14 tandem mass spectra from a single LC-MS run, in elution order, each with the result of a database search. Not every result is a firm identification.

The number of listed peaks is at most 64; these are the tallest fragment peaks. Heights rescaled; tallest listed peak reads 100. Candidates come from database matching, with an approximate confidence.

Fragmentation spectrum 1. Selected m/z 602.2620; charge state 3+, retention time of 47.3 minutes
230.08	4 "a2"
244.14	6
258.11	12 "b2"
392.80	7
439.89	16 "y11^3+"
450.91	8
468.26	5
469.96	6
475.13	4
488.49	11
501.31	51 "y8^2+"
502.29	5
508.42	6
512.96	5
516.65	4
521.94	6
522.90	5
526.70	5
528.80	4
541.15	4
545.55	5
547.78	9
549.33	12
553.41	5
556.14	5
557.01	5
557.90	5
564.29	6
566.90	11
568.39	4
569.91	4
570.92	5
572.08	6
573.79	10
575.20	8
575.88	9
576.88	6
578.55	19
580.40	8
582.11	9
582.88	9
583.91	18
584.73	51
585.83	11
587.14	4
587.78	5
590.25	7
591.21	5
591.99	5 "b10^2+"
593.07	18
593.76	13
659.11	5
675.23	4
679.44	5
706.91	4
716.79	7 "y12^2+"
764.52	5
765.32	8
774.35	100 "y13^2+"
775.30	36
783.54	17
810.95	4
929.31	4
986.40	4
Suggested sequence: AWDDTQSHLQC[Carbamidomethyl]C[Carbamidomethyl]GVK
Reliability: 0.85
Close rivals: none
Order not fixed by the main ion series: A1-W2, T5-S7, H8-Q10, C11-K15

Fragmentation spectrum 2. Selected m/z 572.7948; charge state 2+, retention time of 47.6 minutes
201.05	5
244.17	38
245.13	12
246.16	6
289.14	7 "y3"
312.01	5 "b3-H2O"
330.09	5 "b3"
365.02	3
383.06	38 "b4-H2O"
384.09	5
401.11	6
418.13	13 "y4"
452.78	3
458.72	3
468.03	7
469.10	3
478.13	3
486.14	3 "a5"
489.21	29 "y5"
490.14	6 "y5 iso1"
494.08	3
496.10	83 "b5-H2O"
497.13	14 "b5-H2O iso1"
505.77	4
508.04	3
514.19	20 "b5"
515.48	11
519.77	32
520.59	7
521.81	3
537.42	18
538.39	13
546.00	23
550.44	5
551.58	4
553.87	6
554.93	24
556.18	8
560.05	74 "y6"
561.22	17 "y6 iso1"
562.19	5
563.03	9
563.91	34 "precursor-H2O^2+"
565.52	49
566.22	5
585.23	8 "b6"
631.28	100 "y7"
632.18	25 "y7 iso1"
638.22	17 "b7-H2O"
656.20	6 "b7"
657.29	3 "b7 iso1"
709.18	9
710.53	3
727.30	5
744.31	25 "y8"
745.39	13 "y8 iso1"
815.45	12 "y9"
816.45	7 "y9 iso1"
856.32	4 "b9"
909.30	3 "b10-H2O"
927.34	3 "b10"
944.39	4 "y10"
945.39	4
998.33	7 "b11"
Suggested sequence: EAEALAAAEAAK
Reliability: 0.99
Close rivals: none
Order not fixed by the main ion series: E1-A2

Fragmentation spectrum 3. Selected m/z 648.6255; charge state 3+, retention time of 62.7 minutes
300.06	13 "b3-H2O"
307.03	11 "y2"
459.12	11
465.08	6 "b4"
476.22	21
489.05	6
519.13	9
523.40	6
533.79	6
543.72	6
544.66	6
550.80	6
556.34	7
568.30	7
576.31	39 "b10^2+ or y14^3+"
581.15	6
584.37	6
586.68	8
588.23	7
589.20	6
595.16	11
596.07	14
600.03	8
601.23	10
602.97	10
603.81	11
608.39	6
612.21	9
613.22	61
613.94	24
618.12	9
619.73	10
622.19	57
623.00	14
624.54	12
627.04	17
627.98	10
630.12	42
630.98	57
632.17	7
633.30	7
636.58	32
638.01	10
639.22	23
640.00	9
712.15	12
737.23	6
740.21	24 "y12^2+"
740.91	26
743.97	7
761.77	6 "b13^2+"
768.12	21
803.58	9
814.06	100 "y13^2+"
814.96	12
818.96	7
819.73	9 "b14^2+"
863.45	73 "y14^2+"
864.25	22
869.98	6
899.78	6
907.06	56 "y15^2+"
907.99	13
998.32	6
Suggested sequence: MSVFNC[Carbamidomethyl]VEIAQDKDC[Carbamidomethyl]K
Reliability: 0.99
Close rivals: none
Order not fixed by the main ion series: N5-K13, C15-K16

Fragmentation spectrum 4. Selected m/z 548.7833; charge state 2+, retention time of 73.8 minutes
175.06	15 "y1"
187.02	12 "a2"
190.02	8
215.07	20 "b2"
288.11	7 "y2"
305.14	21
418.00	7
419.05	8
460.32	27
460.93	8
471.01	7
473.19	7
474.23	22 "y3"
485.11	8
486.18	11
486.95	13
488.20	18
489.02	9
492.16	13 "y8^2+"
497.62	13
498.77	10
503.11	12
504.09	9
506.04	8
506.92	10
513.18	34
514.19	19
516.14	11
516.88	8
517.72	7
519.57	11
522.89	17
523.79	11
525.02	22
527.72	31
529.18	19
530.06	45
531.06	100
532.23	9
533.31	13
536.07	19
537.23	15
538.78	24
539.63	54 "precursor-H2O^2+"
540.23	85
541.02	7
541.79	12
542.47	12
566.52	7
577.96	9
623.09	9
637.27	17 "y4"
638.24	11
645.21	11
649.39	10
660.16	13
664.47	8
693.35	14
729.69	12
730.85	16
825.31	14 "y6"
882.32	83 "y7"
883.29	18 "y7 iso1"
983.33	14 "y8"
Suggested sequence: LTGGMYWLR
Reliability: 0.99
Close rivals: none
Order not fixed by the main ion series: G4-M5

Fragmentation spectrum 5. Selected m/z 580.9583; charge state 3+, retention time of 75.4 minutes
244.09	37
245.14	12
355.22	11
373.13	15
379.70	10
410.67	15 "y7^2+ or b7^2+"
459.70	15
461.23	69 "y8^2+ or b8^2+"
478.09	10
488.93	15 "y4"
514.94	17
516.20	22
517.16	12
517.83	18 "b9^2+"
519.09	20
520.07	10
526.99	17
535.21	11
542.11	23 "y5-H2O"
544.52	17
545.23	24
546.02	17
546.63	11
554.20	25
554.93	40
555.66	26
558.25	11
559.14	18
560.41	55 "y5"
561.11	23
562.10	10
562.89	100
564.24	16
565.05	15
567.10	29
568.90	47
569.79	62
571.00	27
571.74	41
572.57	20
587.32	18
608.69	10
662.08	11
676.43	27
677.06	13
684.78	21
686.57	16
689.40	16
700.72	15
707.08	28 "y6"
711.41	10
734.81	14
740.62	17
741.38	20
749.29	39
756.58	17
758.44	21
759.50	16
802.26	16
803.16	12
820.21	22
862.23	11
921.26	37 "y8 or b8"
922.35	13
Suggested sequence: TMM[Oxidation]QALQTIFAINDK
Reliability: 0.55
Close rivals: TM[Oxidation]MQALQTIFAINDK (prob. 0.35)

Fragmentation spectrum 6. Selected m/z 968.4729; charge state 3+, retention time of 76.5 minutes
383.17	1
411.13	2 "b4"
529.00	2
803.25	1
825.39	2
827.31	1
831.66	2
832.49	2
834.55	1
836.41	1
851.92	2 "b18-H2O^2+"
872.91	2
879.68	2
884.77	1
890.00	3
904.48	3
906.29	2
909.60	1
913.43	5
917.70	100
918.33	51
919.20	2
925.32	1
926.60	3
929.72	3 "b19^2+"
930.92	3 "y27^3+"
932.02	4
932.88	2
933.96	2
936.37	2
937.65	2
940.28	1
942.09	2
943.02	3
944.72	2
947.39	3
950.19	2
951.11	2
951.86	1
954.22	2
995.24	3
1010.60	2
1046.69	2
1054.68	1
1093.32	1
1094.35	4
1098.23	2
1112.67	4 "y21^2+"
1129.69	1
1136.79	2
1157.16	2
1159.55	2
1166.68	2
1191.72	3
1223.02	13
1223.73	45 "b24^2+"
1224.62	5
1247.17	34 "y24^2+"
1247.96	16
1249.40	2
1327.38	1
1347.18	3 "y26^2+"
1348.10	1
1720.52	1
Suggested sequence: LPTVPGDEGVGNVVEIGSHVC[Carbamidomethyl]TVEPGER
Reliability: 0.90
Close rivals: none
Order not fixed by the main ion series: T3-V4, P5-D7, E8-H19, V20-E24, P25-R28

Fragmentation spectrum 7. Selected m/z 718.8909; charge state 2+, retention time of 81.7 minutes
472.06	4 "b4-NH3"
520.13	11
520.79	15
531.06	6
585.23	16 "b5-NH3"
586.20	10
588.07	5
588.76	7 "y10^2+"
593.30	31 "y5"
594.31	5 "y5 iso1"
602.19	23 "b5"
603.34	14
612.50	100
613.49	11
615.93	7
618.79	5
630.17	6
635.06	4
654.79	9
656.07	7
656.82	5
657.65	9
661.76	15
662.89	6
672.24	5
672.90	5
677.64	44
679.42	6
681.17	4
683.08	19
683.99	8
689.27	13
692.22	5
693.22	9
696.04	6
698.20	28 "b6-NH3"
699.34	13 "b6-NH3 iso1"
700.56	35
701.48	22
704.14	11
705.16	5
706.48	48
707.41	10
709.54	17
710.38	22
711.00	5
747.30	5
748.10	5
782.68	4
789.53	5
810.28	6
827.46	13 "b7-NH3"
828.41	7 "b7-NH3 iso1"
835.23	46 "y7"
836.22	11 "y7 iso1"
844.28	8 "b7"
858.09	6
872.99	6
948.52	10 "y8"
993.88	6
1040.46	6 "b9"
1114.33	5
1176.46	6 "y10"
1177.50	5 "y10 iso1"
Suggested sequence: LFNNILEPVSYK
Reliability: 0.90
Close rivals: none
Order not fixed by the main ion series: L1-F2, L6-E7, P8-V9, S10-K12

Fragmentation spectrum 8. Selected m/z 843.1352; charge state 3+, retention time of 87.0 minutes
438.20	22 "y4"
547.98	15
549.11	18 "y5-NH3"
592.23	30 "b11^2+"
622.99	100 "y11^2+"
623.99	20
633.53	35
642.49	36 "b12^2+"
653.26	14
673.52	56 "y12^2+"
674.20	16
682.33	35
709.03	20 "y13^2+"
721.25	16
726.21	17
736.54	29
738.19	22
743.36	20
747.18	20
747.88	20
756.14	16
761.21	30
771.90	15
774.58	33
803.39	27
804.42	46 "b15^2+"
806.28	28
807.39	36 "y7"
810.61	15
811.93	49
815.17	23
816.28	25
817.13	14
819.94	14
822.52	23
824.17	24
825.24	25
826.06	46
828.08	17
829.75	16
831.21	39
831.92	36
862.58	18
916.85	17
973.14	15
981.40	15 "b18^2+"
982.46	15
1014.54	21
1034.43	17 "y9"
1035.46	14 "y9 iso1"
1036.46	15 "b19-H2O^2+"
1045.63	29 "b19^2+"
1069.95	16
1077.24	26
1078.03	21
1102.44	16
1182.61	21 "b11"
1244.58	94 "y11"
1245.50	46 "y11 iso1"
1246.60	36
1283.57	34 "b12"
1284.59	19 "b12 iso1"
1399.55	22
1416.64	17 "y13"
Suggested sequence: VEKPSPFLNVATPINLQLQGSFK
Reliability: 0.90
Close rivals: none
Order not fixed by the main ion series: V1-V10, P13-I14, Q17-L18, G20-K23

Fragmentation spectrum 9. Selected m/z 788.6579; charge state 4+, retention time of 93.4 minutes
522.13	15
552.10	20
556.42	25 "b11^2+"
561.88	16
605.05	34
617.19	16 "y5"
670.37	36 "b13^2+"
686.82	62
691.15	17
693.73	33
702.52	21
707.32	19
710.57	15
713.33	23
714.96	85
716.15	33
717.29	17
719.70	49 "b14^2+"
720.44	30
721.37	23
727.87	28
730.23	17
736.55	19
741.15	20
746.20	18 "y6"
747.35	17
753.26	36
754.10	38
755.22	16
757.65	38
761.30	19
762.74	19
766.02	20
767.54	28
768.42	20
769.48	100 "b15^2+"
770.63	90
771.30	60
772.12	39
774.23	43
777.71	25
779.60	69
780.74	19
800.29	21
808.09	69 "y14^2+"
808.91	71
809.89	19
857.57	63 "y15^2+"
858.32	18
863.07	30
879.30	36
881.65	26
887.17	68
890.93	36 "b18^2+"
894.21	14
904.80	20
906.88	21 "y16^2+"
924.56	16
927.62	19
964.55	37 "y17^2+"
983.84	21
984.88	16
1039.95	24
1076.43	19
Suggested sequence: IAIGHQAYSAVIDVVGEGPTWQLENTLNR
Reliability: 0.90
Close rivals: none
Order not fixed by the main ion series: I1-V11, G16-G18, P19-L23, N25-R29

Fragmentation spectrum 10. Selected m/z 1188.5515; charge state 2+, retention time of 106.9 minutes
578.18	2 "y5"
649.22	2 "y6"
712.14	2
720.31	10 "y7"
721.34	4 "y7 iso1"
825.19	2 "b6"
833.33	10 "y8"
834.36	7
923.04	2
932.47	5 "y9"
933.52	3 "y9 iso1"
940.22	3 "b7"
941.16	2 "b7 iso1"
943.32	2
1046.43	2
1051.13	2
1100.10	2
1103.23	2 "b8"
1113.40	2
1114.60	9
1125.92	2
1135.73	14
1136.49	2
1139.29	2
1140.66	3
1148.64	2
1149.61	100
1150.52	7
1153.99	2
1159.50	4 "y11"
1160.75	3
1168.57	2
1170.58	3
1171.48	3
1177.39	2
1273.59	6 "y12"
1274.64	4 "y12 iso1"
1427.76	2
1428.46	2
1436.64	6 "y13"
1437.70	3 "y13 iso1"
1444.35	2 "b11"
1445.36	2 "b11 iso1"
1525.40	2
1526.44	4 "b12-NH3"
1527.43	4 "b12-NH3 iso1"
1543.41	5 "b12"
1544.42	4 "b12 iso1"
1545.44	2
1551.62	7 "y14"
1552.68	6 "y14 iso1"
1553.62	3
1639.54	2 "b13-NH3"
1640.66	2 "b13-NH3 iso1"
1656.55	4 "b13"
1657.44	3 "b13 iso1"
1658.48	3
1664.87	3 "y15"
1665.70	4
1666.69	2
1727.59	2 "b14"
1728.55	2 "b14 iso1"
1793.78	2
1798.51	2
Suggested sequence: C[Carbamidomethyl]DC[Carbamidomethyl]FELDYNNLVIAANFLGK
Reliability: 0.99
Close rivals: none
Order not fixed by the main ion series: C1-E5, N10-L11, N16-K20

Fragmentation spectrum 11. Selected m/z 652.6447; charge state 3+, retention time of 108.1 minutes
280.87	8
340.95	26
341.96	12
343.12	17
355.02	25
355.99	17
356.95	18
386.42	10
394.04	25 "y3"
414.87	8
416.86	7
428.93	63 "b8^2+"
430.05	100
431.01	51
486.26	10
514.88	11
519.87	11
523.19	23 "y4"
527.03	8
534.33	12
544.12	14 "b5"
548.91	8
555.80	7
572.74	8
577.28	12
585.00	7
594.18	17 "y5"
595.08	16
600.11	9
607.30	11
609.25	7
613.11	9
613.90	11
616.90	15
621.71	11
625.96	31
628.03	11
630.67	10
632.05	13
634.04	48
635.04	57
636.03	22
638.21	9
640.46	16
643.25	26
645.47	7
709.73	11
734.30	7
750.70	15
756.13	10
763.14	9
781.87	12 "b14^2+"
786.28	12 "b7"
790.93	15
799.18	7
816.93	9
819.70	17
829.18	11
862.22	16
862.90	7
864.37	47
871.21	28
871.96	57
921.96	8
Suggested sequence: DVSEIIEALTYQAEC[Carbamidomethyl]SK
Reliability: 0.90
Close rivals: none
Order not fixed by the main ion series: D1-I5, I6-E7, L9-Q12, C15-K17

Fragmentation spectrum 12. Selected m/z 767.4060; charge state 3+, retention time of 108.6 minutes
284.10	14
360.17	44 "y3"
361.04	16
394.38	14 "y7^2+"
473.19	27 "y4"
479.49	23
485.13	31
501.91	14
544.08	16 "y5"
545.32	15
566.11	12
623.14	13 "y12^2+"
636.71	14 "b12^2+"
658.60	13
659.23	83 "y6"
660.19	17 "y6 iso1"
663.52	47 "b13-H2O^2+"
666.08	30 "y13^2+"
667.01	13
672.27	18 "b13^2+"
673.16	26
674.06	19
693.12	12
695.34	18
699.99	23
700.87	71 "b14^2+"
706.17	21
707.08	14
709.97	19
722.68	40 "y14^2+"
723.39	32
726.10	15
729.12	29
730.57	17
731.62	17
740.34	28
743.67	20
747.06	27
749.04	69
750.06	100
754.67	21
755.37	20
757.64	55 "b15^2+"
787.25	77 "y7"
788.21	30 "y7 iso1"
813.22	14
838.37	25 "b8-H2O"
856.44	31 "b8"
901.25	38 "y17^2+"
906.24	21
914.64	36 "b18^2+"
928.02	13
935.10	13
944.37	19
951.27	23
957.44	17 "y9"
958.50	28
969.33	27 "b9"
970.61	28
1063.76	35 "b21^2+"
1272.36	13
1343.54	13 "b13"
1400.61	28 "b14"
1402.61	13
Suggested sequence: LSSLVQDIISDTAGLQDAINAR
Reliability: 0.99
Close rivals: none
Order not fixed by the main ion series: L1-V5, Q6-I8, D11-T12, N20-A21

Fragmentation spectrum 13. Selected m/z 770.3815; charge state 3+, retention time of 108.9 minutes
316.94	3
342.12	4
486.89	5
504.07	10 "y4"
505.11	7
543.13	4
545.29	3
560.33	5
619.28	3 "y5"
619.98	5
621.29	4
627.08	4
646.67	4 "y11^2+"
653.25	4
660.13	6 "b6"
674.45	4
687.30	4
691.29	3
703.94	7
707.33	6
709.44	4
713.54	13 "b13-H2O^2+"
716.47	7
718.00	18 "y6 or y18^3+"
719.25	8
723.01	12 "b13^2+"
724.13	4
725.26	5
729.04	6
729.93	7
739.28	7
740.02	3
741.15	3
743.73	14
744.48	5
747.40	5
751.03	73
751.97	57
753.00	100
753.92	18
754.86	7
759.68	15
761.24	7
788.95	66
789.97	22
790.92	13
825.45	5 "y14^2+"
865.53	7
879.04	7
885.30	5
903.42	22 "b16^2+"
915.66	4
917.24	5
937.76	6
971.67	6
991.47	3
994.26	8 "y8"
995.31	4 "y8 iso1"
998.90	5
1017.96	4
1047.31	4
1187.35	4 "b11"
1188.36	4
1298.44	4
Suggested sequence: ASRDDDVEEAVKEFVDIMLK
Reliability: 0.99
Close rivals: none
Order not fixed by the main ion series: A1-D6, V7-E9, A10-V11, F14-V15, I17-K20

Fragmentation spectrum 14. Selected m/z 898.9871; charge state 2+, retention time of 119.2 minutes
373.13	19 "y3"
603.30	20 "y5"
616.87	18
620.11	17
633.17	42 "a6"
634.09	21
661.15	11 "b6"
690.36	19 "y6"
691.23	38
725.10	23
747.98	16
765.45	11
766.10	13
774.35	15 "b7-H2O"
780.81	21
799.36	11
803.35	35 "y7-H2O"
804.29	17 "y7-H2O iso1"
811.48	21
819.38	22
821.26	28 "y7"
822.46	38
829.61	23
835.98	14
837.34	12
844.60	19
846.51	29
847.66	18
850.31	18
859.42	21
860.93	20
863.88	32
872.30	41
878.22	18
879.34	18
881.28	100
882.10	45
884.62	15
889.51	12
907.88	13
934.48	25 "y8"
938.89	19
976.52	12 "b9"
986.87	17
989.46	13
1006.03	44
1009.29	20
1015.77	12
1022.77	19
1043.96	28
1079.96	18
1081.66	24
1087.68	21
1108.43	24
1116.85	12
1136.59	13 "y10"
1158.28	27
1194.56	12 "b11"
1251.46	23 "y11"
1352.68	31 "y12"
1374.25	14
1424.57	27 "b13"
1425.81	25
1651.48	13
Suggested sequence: LLFATDMALMSMVLLK
Reliability: 0.99
Close rivals: none
Order not fixed by the main ion series: L1-A4, M7-A8, M12-V13, L14-K16

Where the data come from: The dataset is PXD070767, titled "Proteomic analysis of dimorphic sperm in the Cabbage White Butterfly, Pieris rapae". organism=Pieris rapae rapae. The sample: health: wild-caught adult male. Digestion of the proteins employed trypsin. Recorded with CID fragmentation (instrument: Orbitrap Fusion Lumos). Fragments were measured at unit resolution, so match them within 0.5 m/z.